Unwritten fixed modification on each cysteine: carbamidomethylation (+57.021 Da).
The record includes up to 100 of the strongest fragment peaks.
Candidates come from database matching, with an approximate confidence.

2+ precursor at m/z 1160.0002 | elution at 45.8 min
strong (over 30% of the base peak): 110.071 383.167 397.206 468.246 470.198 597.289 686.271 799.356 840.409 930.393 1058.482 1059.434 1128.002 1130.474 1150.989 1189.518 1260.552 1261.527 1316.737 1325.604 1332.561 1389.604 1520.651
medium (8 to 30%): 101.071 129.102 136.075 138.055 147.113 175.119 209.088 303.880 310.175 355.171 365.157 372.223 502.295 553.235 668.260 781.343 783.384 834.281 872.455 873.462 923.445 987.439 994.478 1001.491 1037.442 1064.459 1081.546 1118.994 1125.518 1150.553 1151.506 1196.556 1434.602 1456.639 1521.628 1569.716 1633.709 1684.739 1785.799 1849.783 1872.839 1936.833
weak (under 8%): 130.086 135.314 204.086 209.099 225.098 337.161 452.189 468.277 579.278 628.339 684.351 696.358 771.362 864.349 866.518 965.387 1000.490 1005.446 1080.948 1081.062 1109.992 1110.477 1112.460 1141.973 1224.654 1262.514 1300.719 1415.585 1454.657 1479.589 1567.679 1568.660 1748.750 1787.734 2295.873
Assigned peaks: 110.071 = immonium H, 129.102 = y1-H2O, 130.086 = y1-NH3, 136.075 = immonium Y, 147.113 = y1, 225.098 = SH internal, 310.175 = y2, 355.171 = a4, 365.157 = b4-H2O, 383.167 = b4, 397.206 = y3, 452.189 = b5-H2O, 468.246 = y4, 470.198 = b5, 553.235 = b6-H2O, 579.278 = y5-H2O, 597.289 = y5, 668.260 = b7-H2O, 686.271 = b7, 696.358 = y6, 771.362 = a8, 781.343 = b8-H2O, 783.384 = y7, 799.356 = b8, 840.409 = y8, 923.445 = y9-CH4SO, 930.393 = b9, 987.439 = y9, 994.478 = y10-CH4SO, 1005.446 = y19-CH4SO^2+, 1037.442 = y19^2+, 1058.482 = y10, 1059.434 = b10, 1080.948 = y20^2+, 1112.460 = b11-H2O, 1125.518 = y11-CH4SO, 1128.002 = parent-CH4SO^2+, 1130.474 = b11, 1150.989 = parent-H2O^2+, 1151.506 = parent-NH3^2+, 1189.518 = y11, 1196.556 = y12-CH4SO, 1260.552 = y12, 1261.527 = b12, 1325.604 = y13-CH4SO, 1332.561 = b13, 1389.604 = y13, 1415.585 = b14-CH4SO, 1456.639 = y14-CH4SO, 1479.589 = b14, 1520.651 = y14, 1569.716 = y15-CH4SO, 1633.709 = y15, 1748.750 = y16, 1785.799 = y17-CH4SO, 1849.783 = y17, 1872.839 = y18-CH4SO, 1936.833 = y18
Proposed peptide: ASSHSTDLMEAMAM(+15.99)GSVEASYK
Probability: 99%
Theoretical neutral mass: 2317.9865 Da
Mass error: -0.3 ppm
Share of listed intensity explained: 76%
Bonds covered: 20 of 21
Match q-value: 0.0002
Species: Homo sapiens
Neutral mass: 2317.986 Da

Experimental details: Taxon: Homo sapiens. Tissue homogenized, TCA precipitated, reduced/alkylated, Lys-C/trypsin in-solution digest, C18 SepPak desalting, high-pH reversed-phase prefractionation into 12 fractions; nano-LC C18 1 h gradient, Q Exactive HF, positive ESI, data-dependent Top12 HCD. The sample: material: right atrium biopsy; clinical group: mitral valve regurgitation; fraction: 11. Digestion of the proteins employed trypsin. Fragmentation type: HCD.